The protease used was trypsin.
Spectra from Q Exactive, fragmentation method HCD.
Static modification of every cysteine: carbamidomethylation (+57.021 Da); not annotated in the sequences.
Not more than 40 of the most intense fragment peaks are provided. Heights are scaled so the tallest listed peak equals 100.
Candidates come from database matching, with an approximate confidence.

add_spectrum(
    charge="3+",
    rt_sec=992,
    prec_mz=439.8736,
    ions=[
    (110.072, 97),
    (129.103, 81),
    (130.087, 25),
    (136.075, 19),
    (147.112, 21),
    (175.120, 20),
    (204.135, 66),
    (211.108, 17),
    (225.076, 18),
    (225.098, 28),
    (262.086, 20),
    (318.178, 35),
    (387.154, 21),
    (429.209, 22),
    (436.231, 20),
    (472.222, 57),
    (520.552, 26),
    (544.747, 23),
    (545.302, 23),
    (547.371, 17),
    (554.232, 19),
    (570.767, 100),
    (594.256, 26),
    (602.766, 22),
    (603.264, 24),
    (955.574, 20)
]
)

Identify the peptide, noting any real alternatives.
LNM(ox)HM(ox)NVQNGK
Estimated confidence: 0.99
Runners-up: nothing close

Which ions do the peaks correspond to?
110.072 -> immonium H, 129.103 -> y(1)-H2O, 204.135 -> y(2), 472.222 -> y(8)++, 318.178 -> y(3), 594.256 -> y(10)-NH3++, 130.087 -> y(1)-NH3, 603.264 -> y(10)++ isotope, 545.302 -> y(5), 429.209 -> y(4)-NH3, 602.766 -> y(10)++, 387.154 -> b(6)++, 147.112 -> y(1), 262.086 -> NM(ox) internal, 211.108 -> b(2)-NH3

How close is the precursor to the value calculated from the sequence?
The m/z calculates to 439.8728, so the error is +1.8 ppm.